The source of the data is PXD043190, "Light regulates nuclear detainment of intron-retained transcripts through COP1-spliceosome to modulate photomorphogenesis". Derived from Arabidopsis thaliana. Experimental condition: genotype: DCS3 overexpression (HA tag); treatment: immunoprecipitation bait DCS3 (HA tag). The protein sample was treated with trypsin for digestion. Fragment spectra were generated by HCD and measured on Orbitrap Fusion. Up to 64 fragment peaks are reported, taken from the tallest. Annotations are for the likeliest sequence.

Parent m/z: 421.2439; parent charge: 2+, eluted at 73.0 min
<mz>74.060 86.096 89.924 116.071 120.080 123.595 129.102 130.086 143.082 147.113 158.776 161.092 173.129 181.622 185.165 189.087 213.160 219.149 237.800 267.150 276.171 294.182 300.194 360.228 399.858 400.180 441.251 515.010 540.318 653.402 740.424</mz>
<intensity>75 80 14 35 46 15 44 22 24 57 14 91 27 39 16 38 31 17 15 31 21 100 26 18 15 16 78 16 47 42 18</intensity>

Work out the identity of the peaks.
147.113 [y1 +K] | 294.182 [y2 +F] | 441.251 [y3 +F] | 540.318 [y4 +V] | 653.402 [y5 +L] | 189.087 [b2 +TS] | 129.102 [y1-H2O] | 130.086 [y1-NH3] | 276.171 [y2-H2O] | 74.060 [a1] | 161.092 [a2] | 185.165 [int LV-CO] | 213.160 [int LV] | 300.194 [int SLV] | 360.228 [int LVF] | 86.096 [imm L/I] | 120.080 [imm F]

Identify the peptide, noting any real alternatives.
1. TSLVFFK: very high

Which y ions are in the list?
y1, y2, y3, y4 and y5.

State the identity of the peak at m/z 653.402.
At m/z 653.402 the ion is y5, which denotes the last 5 residues (LVFFK), charge 1+.

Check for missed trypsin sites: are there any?
Missed cleavages: none.

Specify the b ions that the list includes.
b2.